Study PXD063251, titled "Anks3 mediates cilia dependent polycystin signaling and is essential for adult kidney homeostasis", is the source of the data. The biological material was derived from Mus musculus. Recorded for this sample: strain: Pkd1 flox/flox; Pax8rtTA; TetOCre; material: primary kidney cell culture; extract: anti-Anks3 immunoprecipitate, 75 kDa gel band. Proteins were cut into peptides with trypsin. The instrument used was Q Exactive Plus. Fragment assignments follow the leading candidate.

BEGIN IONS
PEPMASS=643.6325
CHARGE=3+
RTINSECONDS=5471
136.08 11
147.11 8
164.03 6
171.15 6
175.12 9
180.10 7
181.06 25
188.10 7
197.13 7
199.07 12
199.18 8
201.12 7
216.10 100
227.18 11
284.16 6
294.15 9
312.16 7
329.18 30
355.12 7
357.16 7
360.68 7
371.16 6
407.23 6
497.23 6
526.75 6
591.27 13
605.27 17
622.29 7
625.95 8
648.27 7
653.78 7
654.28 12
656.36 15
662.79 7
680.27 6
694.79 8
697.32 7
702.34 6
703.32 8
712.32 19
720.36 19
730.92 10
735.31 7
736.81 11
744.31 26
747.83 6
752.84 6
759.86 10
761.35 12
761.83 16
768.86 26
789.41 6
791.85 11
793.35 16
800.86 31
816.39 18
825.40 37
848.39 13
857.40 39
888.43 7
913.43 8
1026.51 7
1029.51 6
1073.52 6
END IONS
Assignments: 147.11 is y1, 188.10 is a2, 199.07 is b2-NH3, 199.18 is int(LI-CO), 216.10 is b2, 227.18 is int(LI), 294.15 is y2, 312.16 is y5^2+, 329.18 is b3, 360.68 is y6^2+, 407.23 is y3, 497.23 is y9^2+, 656.36 is y6-CH4SO, 694.79 is y12^2+, 702.34 is y6-H2O, 712.32 is y13-CH4SO^2+, 720.36 is y6, 735.31 is y13-H2O^2+, 744.31 is y13^2+, 768.86 is y14-CH4SO^2+, 791.85 is y14-H2O^2+, 800.86 is y14^2+, 825.40 is y15-CH4SO^2+, 848.39 is y15-H2O^2+, 857.40 is y15^2+
Ranked matches:
  SQLIVVEEGSEPSELM[+15.9949]K with a calcium ion in place of two protons (+37.947 Da); the site is not settled: probable, 90%
Protein match: Scinderin (Scin, Q60604)
Protein's organism: Mus musculus